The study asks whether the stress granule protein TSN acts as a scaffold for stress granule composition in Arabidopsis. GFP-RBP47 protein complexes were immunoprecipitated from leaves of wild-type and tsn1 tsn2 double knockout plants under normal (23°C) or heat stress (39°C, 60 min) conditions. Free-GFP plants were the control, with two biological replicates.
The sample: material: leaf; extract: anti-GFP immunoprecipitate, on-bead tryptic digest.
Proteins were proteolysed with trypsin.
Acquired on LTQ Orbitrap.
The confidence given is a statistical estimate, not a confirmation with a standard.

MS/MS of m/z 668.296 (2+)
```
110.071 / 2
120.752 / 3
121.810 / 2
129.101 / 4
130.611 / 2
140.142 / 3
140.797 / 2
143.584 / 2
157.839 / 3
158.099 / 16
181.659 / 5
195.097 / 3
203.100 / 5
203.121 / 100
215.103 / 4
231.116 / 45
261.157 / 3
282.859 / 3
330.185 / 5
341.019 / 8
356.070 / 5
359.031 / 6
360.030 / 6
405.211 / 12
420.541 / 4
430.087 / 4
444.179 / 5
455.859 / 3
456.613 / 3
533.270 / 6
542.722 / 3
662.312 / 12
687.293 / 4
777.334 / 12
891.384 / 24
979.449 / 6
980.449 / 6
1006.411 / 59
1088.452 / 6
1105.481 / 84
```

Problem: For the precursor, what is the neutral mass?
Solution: In daltons, 1334.577, from (m/z − 1.00728) × 2.

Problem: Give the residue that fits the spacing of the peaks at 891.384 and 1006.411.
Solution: Measured gap 115.027 versus residue mass 115.027: a match to aspartate (D).

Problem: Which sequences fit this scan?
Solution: MVVDNDEQGSNK (prob. 0.99)

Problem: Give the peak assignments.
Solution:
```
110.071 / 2 n/a
120.752 / 3 n/a
121.810 / 2 n/a
129.101 / 4 y(1)-H2O
130.611 / 2 n/a
140.142 / 3 n/a
140.797 / 2 n/a
143.584 / 2 n/a
157.839 / 3 n/a
158.099 / 16 n/a
181.659 / 5 n/a
195.097 / 3 n/a
203.100 / 5 n/a
203.121 / 100 a(2)
215.103 / 4 int VD
231.116 / 45 b(2)
261.157 / 3 y(2)
282.859 / 3 n/a
330.185 / 5 b(3)
341.019 / 8 n/a
356.070 / 5 n/a
359.031 / 6 n/a
360.030 / 6 n/a
405.211 / 12 y(4)
420.541 / 4 n/a
430.087 / 4 n/a
444.179 / 5 n/a
455.859 / 3 n/a
456.613 / 3 n/a
533.270 / 6 y(5)
542.722 / 3 n/a
662.312 / 12 y(6)
687.293 / 4 n/a
777.334 / 12 y(7)
891.384 / 24 y(8)
979.449 / 6 n/a
980.449 / 6 n/a
1006.411 / 59 y(9)
1088.452 / 6 y(10)-NH3
1105.481 / 84 y(10)
```

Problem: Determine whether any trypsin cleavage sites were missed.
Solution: No.

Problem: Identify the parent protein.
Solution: Peptidyl-prolyl cis-trans isomerase FKBP53 (FKBP53, Q93ZG9), residues 235 to 246; the same sequence is also encoded elsewhere (other genes: 2).

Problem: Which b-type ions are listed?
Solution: b2 and b3.

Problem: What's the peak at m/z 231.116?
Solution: m/z 231.116: b(2), the first 2 residues (MV), charge 1+.